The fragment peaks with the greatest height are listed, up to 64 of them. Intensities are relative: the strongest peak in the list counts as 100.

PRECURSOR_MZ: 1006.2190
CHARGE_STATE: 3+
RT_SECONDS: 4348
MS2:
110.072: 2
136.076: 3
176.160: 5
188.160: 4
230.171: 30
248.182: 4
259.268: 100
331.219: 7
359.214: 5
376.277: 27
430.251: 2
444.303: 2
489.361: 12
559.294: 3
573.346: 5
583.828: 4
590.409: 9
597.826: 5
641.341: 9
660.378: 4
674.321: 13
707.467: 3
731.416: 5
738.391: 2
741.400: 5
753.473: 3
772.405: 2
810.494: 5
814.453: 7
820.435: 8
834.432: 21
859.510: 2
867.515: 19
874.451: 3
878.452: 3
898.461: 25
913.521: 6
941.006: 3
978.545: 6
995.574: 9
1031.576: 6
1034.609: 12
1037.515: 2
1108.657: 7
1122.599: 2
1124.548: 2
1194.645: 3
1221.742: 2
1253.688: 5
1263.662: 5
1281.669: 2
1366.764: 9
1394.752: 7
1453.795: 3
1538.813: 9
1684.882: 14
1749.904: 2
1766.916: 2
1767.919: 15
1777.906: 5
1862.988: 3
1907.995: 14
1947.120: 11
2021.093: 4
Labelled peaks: 376.277 is y1 +K(tmt), 489.361 is y2 +I, 590.409 is y3 +T, 753.473 is y4 +Y, 810.494 is y5 +G, 867.515 is y6 +G, 995.574 is y7 +Q, 1108.657 is y8 +L, 1221.742 is y9 +L, 359.214 is b1 +(tmt)-E, 430.251 is b2 +A, 559.294 is b3 +E, 674.321 is b4 +D, 1031.576 is b5 +K(tmt), 1194.645 is b6 +Y, 597.826 is b6^2, 1281.669 is b7 +S, 641.341 is b7^2, 1394.752 is b8 +I, 741.400 is b9^2 +S, 1538.813 is b10 +G, 834.432 is b11^2 +E, 898.461 is b12^2 +Q, 978.545 is y7-17, 731.416 is y11-17^2, 1263.662 is b7-18, 1777.906 is b12-18, 331.219 is a1, 1253.688 is a7, 1366.764 is a8, 136.076 is Imm-Y, 230.171 is whole tag
First choice: (tmt)-EAEDK(tmt)YSISGEQLLQGGYTIK(tmt) [0.99]
Calculated monoisotopic mass: 3015.6373 Da
Error: -0.7 ppm
Bond coverage: 20 of 20
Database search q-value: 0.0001
Protein: Penicillin-binding protein 1F (pbpF, P38050)
Location: 272-292
Protein's organism: Bacillus subtilis
Measured neutral mass: 3015.635 Da

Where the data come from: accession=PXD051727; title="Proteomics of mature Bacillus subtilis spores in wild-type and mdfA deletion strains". Sample: Bacillus subtilis PY79. The study asks how metabolic differentiation during sporulation, which depends on the mdfA (yjbA) gene, affects the proteome of mature Bacillus subtilis spores. Wild-type and mdfA deletion spores were labelled with two TMT10plex tags (129C and 130N), combined, and split into eight high-pH reversed-phase fractions. Experimental condition: strain: PY79; material: mature spores; extract: high pH reversed-phase peptide fraction; fraction: 4. Peptides were generated by digestion with trypsin. What were the spectra measured on? Orbitrap Fusion.